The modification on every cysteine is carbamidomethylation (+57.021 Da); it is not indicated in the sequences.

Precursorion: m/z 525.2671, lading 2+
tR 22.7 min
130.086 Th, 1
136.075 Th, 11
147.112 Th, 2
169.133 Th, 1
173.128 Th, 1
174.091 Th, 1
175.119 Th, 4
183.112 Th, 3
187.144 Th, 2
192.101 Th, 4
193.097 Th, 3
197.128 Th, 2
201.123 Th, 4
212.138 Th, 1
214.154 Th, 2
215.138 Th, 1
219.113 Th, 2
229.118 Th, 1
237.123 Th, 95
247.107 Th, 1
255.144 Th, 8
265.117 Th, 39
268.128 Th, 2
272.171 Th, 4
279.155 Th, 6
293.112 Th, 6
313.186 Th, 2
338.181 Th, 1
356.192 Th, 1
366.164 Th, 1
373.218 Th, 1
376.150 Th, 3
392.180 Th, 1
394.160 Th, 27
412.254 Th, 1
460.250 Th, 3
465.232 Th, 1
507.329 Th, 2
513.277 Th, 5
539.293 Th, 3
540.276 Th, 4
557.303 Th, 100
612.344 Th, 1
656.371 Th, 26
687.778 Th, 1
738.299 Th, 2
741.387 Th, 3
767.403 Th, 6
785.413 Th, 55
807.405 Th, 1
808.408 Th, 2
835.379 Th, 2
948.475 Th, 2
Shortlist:
1. TYEVPSTPR: firm
Mods: none
Mass error: +0.7 ppm
Backbone bonds with an ion: 8 of 8
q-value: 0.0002
Protein: ATP-sensitive inward rectifier potassium channel 12 (Kcnj12, P52187)
Protein positions: 348-356
Taxon: Mus musculus
Precursor neutral mass: 1048.520 Da
Order not shown by the fragments: none
Peak labels:
imm Y	136.08
internal-VP-CO	169.13
y1	175.12
internal-VP	197.13
internal-EV-CO	201.12
internal-EV	229.12
a2	237.12
b2-H2O	247.11
y2-NH3	255.14
b2	265.12
y2	272.17
y5++	279.16
internal-YE	293.11
y3-NH3	356.19
a3	366.16
y3	373.22
b3-H2O	376.15
internal-YEV	392.18
b3	394.16
y4	460.25
y5-H2O	539.29
y5-NH3	540.28
y5	557.30
y6	656.37
y7-H2O	767.40
y7	785.41
y8	948.48

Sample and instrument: Sample from Mus musculus. Recorded for this sample: genotype: PSD95-GFP knock-in, Cre in CaMKII excitatory neurons; neuron type: excitatory; extract: GFP nanobody pull-down of PSD95 complexes. The digesting enzyme was trypsin. Recorded with HCD fragmentation (instrument: LTQ).